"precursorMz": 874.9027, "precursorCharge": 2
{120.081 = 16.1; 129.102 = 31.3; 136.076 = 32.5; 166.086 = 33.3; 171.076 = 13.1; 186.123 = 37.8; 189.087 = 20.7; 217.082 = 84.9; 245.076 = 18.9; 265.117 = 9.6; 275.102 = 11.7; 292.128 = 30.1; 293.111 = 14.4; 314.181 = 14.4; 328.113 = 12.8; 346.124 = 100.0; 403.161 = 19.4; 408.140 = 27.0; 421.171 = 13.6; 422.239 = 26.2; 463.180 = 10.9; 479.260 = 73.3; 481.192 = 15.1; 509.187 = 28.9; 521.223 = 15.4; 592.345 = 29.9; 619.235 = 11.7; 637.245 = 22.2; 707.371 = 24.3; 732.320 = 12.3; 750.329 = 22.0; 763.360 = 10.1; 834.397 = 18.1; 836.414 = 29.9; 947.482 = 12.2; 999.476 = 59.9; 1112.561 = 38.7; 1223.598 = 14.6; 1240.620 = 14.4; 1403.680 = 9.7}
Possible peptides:
* TDEYQLYEDIGKGAF (99%)
Modifications: none
Formula: C79H113N17O28
Calculated monoisotopic mass: 1747.7941 Da
Mass error: -1.9 ppm
Matched intensity: 91%
Backbone bonds with an ion: 11 of 14
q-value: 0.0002
Organism: Homo sapiens
Residues whose order the peaks leave open: T1-D2, K12-A14
Identified fragments:
120.081: imm. F
136.076: imm. Y
166.086: y1
186.123: int(GK)
189.087: a2
217.082: b2
245.076: int(DE)
265.117: int(EY-CO)
275.102: int(EY-H2O)
292.128: int(YQ)
293.111: int(EY)
314.181: int(GKGA)
328.113: b3-H2O
346.124: b3
403.161: int(EYQ-H2O)
408.140: int(DEY)
421.171: int(EYQ)
422.239: y4
479.260: y5
481.192: a4
509.187: b4
521.223: int(LYED)
592.345: y6
619.235: b5-H2O
637.245: b5
707.371: y7
732.320: b6-H2O
750.329: b6
836.414: y8
999.476: y9
1112.561: y10
1223.598: y11-NH3
1240.620: y11
1403.680: y12

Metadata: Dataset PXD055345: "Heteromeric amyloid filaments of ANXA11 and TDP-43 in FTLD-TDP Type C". Biological source: Homo sapiens. Recorded for this sample: material: prefrontal cortex, sarkosyl-insoluble filament extract; clinical group: FTLD-TDP type C; extract: sarkosyl-insoluble, chymotrypsin digest; fraction: 2. The proteins underwent chymotrypsin digestion. MS2 spectra: HCD, acquired on Q Exactive Plus.